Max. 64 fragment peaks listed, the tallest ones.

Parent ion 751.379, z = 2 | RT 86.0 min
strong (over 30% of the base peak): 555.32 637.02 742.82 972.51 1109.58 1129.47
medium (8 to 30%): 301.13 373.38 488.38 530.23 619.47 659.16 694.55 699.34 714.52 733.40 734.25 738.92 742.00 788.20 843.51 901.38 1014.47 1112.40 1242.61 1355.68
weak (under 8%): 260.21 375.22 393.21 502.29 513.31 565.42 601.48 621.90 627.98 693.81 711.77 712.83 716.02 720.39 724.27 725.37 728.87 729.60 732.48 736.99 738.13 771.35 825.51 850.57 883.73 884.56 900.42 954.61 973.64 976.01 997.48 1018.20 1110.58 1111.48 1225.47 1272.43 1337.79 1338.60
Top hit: NDYHEELLDILK
Reliability: secure
Elemental formula: C67H104N16O23
Theoretical neutral mass: 1500.7460 Da
Intensity explained: 76%
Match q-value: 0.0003
Source protein: AP-3 complex subunit beta (APL6, P46682)
Location: 186-197
Neutral mass: 1500.743 Da
Stretches of unproven order: none
Assignments:
  260.21 y2
  373.38 y3
  375.22 b3-H2O
  393.21 b3
  488.38 y4
  502.29 a4
  513.31 b4-NH3
  530.23 b4
  555.32 y9++
  601.48 y5
  637.02 y10++
  659.16 b5
  694.55 y11++
  714.52 y6
  742.82 precursor-H2O++
  771.35 b6-NH3
  788.20 b6
  825.51 y7-H2O
  843.51 y7
  901.38 b7
  954.61 y8-H2O
  972.51 y8
  973.64 y8 isotope
  997.48 b8-NH3
  1014.47 b8
  1109.58 y9
  1110.58 y9 isotope
  1112.40 b9-NH3
  1129.47 b9
  1225.47 b10-NH3
  1242.61 b10
  1337.79 b11-H2O
  1338.60 b11-NH3
  1355.68 b11

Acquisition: Sampled organism(s): Saccharomyces cerevisiae. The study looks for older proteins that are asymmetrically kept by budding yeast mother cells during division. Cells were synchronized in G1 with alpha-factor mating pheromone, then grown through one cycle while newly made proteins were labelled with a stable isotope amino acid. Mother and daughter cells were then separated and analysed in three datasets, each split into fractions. Peptides were produced with trypsin as the protease. Instrument of acquisition: LTQ Orbitrap. Fragment masses are of low resolution, good to about 0.5 m/z.